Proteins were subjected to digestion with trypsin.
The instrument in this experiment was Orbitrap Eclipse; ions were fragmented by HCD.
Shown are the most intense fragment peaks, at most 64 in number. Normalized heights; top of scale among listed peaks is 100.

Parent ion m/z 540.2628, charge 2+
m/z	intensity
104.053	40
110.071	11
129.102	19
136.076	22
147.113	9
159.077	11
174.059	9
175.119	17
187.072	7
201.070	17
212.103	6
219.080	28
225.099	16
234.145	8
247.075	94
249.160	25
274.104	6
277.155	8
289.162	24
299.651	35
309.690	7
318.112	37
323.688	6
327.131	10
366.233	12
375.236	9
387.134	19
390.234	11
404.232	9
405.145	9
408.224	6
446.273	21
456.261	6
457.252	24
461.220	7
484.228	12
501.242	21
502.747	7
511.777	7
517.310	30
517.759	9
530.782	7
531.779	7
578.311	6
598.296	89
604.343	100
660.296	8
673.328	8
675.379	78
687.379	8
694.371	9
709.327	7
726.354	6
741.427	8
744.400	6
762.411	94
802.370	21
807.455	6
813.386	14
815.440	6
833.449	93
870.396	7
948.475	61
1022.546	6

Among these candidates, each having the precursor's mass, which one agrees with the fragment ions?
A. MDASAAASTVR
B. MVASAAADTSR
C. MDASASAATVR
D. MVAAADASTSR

Chosen: C (MDASASAATVR).

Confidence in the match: 0.99
Explained peaks:
* 604.343 = y6+
* 247.075 = b2+
* 762.411 = y8+
* 833.449 = y9+
* 675.379 = y7+
* 948.475 = y10+
* 104.053 = Imm-M
* 318.112 = b3+
* 517.310 = y5+
* 219.080 = a2+
* 446.273 = y4+
* 387.134 = b4-H2O+
* 175.119 = y1+
* 159.077 = internal AS
* 375.236 = y3+
* 405.145 = b4+
* 187.072 = internal DA
* 744.400 = y8-H2O+
* 815.440 = y9-H2O+
* 408.224 = y9-H2O++
* 274.104 = internal DAS
Looks chimeric with: SHKPLMLSQPPDNR [z=3] - b2+ 225.099, y2+ 289.162, y4+ 501.242, y5+ 598.296, b6+ 694.371, y6+ 726.354, b7+ 807.455, y7+ 813.386, b9+ 1022.546